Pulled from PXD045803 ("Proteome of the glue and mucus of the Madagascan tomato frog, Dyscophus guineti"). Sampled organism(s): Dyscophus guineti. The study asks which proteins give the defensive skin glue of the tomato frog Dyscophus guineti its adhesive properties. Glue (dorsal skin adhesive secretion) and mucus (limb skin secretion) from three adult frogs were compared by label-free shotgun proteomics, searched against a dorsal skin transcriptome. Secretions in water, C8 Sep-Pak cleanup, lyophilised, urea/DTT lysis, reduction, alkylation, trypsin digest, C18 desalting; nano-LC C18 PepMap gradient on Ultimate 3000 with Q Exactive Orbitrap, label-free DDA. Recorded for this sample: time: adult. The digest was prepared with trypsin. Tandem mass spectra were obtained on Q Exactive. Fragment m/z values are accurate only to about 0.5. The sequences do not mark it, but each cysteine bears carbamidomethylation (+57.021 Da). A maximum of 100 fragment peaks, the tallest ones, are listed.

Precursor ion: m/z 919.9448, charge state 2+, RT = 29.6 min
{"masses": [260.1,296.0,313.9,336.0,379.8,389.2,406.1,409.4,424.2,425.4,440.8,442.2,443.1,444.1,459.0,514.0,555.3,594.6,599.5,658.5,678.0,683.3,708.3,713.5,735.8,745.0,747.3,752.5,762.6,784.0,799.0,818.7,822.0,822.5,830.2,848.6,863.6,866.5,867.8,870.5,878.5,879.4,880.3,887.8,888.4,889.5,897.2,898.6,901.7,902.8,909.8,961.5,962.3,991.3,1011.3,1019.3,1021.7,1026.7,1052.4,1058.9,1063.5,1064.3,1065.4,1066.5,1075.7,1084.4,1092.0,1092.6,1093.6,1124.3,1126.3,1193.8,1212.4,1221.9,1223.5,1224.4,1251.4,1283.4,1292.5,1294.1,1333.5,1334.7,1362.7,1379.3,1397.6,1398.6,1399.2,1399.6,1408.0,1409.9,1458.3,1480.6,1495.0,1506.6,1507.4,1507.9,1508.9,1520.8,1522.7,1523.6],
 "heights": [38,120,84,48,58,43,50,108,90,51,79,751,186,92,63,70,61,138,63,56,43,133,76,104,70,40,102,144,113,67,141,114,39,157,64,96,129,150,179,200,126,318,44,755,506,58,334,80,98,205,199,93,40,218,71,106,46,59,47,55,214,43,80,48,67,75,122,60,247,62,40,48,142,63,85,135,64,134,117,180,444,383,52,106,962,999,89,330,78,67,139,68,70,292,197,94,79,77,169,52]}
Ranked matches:
- GM[Oxidation]KPWMTIGTYDPPTK	0.60
- GMKPWM[Oxidation]TIGTYDPPTK	0.35
The doubt is over which residue is modified.
Fragment matches (top candidate):
m/z 1398.6: b12 13C
m/z 1397.6: b12
m/z 442.2: y4
m/z 1506.6: y13
m/z 991.3: y9
m/z 1507.4: y13 13C
m/z 443.1: y4 13C
m/z 878.5: y8
m/z 747.3: b6
m/z 961.5: b8
m/z 424.2: y4-H2O
m/z 1223.5: y11
m/z 830.2: b7-H2O
m/z 1092.6: y10